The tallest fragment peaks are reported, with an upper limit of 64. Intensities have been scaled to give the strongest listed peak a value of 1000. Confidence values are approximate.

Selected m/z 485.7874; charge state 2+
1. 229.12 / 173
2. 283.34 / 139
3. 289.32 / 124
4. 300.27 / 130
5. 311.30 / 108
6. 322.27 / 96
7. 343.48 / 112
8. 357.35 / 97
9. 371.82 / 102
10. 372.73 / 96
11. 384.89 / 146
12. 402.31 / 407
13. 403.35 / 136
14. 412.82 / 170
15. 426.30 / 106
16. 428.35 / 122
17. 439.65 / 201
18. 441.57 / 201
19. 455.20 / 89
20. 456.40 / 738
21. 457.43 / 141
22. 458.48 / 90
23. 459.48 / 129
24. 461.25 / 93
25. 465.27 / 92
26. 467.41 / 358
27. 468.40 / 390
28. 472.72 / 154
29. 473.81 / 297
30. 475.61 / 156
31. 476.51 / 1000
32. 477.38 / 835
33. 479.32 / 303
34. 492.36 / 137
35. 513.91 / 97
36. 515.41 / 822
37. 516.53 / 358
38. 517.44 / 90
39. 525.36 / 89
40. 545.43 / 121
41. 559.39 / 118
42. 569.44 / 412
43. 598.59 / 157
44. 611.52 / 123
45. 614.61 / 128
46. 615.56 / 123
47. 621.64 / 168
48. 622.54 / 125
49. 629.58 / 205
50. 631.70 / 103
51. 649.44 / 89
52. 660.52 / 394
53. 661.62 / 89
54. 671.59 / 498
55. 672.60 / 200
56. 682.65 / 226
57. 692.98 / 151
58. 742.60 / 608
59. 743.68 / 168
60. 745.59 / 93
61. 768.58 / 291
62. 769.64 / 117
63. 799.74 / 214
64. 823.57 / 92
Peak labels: 289.32 y2 | 402.31 y3 | 515.41 y4 | 614.61 y5 | 671.59 y6 | 742.60 y7 | 371.82 y7^2 | 300.27 b3 | 357.35 b4 | 456.40 b5 | 569.44 b6 | 428.35 y8^2 or a5 | 403.35 y3+i | 457.43 b5+i | 516.53 y4+i | 672.60 y6+i | 743.68 y7+i
What it could be:
1) DLAGVLINR, 99%
PTMs: none
Formula: C42H75N13O13
Theoretical neutral mass: 969.5607 Da
Precursor mass error: -0.5 ppm
Share of listed intensity explained: 37%
Bond coverage: 6 of 8
Residues the ladder does not order: D1-L2, N8-R9

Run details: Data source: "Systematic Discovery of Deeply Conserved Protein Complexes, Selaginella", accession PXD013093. Sample species: Selaginella moellendorffii. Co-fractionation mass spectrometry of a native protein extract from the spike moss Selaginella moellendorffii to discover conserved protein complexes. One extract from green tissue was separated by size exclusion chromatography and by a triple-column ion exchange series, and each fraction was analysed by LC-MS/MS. Conditions of this sample: run type: fraction series; material: green tissue; extract: native protein extract, size exclusion chromatography; fraction: SEC fraction 06. Peptides were produced with trypsin as the protease. The instrument in this experiment was Orbitrap Fusion Lumos. Fragment tolerance: 0.5 m/z.